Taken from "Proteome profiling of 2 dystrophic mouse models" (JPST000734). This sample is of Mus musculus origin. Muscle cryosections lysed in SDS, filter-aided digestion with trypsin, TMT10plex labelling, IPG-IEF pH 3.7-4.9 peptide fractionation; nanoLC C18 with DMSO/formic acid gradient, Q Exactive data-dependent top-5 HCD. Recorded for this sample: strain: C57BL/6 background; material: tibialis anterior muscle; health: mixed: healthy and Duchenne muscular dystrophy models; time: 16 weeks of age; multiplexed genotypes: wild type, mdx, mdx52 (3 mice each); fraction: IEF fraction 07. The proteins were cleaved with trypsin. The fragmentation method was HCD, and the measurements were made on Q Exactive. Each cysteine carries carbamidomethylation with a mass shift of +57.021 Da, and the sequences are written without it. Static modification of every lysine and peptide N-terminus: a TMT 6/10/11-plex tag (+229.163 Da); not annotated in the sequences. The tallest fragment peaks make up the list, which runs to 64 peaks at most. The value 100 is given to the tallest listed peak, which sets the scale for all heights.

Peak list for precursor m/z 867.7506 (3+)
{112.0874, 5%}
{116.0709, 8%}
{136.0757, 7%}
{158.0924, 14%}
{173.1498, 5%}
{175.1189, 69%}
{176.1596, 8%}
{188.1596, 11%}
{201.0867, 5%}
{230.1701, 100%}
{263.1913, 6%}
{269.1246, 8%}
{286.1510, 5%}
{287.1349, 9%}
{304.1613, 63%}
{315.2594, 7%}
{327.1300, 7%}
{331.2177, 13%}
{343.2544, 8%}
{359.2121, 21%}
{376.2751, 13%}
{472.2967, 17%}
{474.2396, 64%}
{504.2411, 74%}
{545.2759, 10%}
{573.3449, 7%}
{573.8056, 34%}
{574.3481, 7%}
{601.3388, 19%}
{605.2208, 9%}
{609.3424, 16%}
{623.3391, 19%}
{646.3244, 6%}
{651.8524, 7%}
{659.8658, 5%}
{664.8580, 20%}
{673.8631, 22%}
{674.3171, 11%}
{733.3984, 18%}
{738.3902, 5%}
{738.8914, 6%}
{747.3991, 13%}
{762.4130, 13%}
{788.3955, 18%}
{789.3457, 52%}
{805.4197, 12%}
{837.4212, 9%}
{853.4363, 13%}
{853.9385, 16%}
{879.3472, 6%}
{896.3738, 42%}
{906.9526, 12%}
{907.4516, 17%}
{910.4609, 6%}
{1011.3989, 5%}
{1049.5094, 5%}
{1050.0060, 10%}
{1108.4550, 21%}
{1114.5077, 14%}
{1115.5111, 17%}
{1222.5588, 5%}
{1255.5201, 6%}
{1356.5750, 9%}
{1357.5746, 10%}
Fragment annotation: y1 +R 175.12; y2 +E 304.16; y4 +AE 504.24; y7 +NYD 896.37; y8 +D 1011.40; y9 +P 1108.46; y10 +F 1255.52; y11 +T 1356.58; y13^2+ +KV 906.95; b1 +E 359.21; b2 +D 474.24; b3 +A 545.28; b4 +E 674.32; b5 +D 789.35; b6^2+ +K 573.81; b7^2+ +V 623.34; b8^2+ +T 673.86; b9^2+ +F 747.40; b11^2+ +PD 853.44; b12^2+ +N 910.46; b14^2+ +YD 1049.51; y1-NH3 158.09; y2-H2O 286.15; y2-NH3 287.13; y7-NH3 879.35; b8-H2O^2+ 664.86; b9-H2O^2+ 738.39; b9-NH3^2+ 738.89; a1 331.22; a4 646.32; int(AE) 201.09; int(PDN) 327.13; int(PDNYD) 605.22; immonium R-NH3 112.09; immonium Y 136.08; whole tag 230.17; b11^2+ isotope 853.94; y13^2+ isotope 907.45; b14^2+ isotope 1050.01; y11 isotope 1357.57
Interpretation: EDAEDKVTFPDNYDAEER (99%)
Elemental formula: C106[13C]8H171N25[15N]2O42
Calculated monoisotopic mass: 2600.2284 Da
Error: +0.6 ppm
Backbone bonds with an ion: 15 of 17
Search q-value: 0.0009
Protein's organism: Mus musculus
Precursor neutral mass: 2600.230 Da
Order not fixed by the main ion series: Y13-D14, A15-E16